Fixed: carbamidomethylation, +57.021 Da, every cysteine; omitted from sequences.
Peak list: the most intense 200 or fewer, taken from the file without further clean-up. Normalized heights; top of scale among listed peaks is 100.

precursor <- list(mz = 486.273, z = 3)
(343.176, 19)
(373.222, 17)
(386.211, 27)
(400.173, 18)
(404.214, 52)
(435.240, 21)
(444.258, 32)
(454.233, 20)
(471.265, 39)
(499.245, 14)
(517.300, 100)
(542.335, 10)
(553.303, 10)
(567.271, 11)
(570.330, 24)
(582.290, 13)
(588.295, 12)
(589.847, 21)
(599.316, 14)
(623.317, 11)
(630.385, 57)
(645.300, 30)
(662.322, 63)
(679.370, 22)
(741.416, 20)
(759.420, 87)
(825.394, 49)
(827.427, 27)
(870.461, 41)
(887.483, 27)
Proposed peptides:
1) VKDQVQEILEGAK - confident
Mods: none
Formula: C63H109N17O22
Monoisotopic mass: 1455.7933 Da
Intensity explained: 56%
Bonds covered: 6 of 12
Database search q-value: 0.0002
Neutral mass: 1455.797 Da
Stretches of unproven order: K2-V5, E10-K13
Identified fragments: y4 = 404.214, y5 = 517.300, y6 = 630.385, y7 = 759.420, y8 = 887.483, y12++ = 679.370, b5 = 570.330, b7 = 827.427, y7-H2O = 741.416, y8-NH3 = 870.461, y8-H2O++ = 435.240, b4-NH3 = 454.233, b5-NH3 = 553.303

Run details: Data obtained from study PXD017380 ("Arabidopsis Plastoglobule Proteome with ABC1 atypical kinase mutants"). In terms of species, the sample is from Arabidopsis thaliana. Recorded for this sample: strain: Col-0; time: 2.5 weeks growth; medium: soil, 16 hour photoperiod. Proteins were subjected to digestion with trypsin. MS/MS acquired on Q Exactive.